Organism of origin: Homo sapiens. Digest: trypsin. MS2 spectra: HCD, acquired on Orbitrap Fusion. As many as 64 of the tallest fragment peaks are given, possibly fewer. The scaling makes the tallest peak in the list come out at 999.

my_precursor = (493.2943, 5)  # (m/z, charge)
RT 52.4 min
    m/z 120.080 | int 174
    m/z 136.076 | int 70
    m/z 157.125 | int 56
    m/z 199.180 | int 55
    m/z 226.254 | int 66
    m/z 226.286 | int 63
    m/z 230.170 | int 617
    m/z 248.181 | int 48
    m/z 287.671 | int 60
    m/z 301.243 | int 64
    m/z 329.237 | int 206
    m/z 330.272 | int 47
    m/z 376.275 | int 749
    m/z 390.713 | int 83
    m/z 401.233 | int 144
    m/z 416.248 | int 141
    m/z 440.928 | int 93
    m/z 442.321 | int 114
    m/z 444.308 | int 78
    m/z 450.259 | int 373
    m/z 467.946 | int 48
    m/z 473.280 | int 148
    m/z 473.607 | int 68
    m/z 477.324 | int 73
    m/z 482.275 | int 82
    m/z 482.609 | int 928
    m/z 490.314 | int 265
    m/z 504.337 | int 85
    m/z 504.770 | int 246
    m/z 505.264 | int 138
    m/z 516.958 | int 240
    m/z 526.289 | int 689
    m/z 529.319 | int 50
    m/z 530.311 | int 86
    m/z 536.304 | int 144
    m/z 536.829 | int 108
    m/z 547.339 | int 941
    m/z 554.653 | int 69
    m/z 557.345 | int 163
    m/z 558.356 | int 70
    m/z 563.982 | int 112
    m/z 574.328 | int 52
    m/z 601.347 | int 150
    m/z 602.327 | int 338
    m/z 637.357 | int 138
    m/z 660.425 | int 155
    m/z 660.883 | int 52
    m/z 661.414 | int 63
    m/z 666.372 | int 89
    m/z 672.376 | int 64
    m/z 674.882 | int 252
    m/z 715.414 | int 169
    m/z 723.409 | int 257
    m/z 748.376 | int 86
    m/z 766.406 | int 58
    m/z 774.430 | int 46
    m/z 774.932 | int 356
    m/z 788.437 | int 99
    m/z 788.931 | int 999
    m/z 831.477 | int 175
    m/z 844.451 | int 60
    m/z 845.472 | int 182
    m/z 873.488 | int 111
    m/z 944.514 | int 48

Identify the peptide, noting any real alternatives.
1) (tmt)-VK(tmt)DRDEFPMILIGNK(tmt) (99%)

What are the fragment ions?
imm. F at 120.080; cleaved tag at 230.170; a1+ at 301.243; b1+ at 329.237; y1+ at 376.275; b6+++ at 401.233; b7+++ at 450.259; b8+++ at 482.609; y2+ at 490.314; b9+++ at 526.289; y3-NH3+ at 530.311; b5++ at 536.829; y3+ at 547.339; b10+++ at 563.982; b6++ at 601.347; y4+ at 660.425; b7-NH3++ at 666.372; b7++ at 674.882; b8++ at 723.409; b9++ at 788.931; b10++ at 845.472